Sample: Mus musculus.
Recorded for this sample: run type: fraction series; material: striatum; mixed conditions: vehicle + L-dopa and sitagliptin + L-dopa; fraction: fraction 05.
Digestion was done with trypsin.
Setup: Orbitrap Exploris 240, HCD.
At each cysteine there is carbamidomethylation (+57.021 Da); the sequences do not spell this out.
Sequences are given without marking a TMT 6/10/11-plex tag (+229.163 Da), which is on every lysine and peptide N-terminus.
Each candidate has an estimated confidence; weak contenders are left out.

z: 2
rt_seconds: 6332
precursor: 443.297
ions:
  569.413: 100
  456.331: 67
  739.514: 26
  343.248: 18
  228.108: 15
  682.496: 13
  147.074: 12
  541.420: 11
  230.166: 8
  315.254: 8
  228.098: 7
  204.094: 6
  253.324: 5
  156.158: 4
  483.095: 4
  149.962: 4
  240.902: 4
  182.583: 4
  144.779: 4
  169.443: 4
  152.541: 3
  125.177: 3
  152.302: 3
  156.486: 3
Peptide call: LIGAAVI
Confidence: 65%
Not ruled out: LLGAAVI - 5%; LLGAAVL - 5%; anything else - 25%
I/L variants: identical fragment masses.
Peak annotations for the leading candidate:
315.254 → a_1
343.248 → b_1
456.331 → b_2